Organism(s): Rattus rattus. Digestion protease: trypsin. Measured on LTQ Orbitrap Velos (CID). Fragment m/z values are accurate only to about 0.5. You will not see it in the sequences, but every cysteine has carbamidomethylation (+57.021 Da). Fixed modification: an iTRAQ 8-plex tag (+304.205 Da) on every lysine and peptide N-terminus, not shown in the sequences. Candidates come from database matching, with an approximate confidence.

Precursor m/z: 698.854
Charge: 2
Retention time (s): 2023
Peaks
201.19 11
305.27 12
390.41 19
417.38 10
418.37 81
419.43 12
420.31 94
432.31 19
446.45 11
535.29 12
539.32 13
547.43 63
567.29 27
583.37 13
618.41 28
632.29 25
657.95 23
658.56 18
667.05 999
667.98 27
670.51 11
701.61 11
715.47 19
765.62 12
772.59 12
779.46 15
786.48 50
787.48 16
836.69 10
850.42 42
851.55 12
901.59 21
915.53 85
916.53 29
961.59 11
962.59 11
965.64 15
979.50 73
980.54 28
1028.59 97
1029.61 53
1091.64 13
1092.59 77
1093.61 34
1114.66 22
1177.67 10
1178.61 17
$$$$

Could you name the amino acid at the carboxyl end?
That is arginine (R).

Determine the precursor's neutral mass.
Evaluating 2 × (m/z − 1.00728) gives 1395.693 Da.

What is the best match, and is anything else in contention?
- IEAM[+15.9949]AEQER [high]

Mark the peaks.
- y3, 432.31
- y5, 632.29
- y7, 850.42
- y8, 979.50
- b1, 418.37
- b2, 547.43
- b3, 618.41
- b7, 1093.61
- b1 M+1, 419.43
- y7 M+1, 851.55
- y8 M+1, 980.54

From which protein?
Nuclear pore complex protein Nup133 (Nup133, D3Z8B2, Rattus norvegicus), residues 990 to 998; number of other genes with the same peptide: 1.

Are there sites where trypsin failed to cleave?
It has none.